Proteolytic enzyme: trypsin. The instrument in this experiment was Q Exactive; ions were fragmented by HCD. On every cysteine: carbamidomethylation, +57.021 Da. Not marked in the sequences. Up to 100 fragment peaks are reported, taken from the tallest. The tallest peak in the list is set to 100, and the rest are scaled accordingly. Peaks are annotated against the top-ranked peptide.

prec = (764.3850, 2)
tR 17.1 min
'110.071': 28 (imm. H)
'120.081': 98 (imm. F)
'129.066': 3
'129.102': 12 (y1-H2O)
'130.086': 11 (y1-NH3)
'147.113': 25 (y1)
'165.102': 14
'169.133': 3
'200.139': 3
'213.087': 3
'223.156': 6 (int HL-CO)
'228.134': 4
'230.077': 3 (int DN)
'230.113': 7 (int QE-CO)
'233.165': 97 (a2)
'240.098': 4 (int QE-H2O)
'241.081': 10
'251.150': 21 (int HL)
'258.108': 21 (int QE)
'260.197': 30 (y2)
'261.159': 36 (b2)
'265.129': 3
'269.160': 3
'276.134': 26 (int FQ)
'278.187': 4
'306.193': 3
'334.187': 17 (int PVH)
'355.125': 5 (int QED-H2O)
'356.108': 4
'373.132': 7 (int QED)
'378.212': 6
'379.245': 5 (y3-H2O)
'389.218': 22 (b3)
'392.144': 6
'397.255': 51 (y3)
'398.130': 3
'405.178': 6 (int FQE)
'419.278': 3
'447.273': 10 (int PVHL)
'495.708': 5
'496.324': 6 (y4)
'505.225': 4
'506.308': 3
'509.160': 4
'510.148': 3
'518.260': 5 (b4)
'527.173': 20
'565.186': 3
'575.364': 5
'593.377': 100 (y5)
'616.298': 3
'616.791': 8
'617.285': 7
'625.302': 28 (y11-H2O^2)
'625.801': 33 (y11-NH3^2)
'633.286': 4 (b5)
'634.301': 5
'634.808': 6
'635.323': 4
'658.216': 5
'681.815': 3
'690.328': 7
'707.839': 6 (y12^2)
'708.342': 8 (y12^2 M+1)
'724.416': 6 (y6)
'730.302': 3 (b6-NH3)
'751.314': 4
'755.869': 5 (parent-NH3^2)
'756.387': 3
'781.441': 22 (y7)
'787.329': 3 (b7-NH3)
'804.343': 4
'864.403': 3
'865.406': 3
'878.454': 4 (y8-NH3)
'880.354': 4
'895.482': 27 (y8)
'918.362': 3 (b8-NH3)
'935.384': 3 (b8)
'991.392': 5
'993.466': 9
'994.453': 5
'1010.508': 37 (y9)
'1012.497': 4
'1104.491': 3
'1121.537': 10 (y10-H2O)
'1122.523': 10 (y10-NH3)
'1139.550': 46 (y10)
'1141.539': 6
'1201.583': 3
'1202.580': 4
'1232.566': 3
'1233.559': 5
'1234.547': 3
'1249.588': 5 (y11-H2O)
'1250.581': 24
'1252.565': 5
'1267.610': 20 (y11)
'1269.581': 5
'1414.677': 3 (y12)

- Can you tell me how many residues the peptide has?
  Peptide length = 13 residues.

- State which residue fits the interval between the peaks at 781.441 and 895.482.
  Gap of 114.041 observed, consistent with residue mass 114.043 for asparagine (N).

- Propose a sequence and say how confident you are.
  LFQEDNGMPVHLK
Match confidence: 0.99
Not ruled out: none found

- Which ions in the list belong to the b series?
  b2, b3, b4, b5 and b8.

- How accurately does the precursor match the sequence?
  By calculation the m/z is 764.3849, which means an error of +0.2 ppm.

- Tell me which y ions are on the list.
  y1, y2, y3, y4, y5, y6, y7, y8, y9, y10, y11 and y12.